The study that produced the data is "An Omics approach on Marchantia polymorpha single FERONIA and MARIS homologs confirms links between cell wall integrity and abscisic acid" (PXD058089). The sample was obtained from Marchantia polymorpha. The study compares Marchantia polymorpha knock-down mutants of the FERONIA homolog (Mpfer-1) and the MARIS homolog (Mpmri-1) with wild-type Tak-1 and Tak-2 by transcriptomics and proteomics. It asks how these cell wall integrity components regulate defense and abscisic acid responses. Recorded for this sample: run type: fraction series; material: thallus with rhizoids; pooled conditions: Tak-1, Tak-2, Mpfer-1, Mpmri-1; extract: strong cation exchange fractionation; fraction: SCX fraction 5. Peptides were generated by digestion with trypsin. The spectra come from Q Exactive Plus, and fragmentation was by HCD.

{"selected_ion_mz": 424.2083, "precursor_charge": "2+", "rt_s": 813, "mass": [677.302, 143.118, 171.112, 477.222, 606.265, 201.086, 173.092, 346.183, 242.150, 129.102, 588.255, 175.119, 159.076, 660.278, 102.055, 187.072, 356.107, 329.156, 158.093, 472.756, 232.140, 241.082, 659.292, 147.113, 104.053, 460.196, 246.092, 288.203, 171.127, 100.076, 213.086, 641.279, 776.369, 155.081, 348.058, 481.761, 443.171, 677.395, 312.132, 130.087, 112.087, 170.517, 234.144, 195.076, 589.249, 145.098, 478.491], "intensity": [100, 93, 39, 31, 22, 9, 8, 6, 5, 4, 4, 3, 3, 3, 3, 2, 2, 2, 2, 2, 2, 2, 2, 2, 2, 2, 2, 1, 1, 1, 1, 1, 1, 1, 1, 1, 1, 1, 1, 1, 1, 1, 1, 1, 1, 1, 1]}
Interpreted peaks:
* 175.119 = y1
* 232.140 = y2
* 346.183 = y3
* 477.222 = y4
* 606.265 = y5
* 677.302 = y6
* 776.369 = y7
* 171.112 = b2
* 242.150 = b3
* 158.093 = y1-NH3
* 329.156 = y3-NH3
* 460.196 = y4-NH3
* 588.255 = y5-H2O
* 659.292 = y6-H2O
* 660.278 = y6-NH3
* 143.118 = a2
* 173.092 = internal AE-CO
* 201.086 = internal AE
* 246.092 = internal MN
* 102.055 = imm(E)
* 104.053 = imm(M)
* 112.087 = imm(R-NH3)
Best hit: AVAEMNGR - high
Molecular formula: C33H58N12O12S
Share of listed intensity explained: 90%
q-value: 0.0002
Precursor neutral mass: 846.402 Da
Order not shown by the fragments: none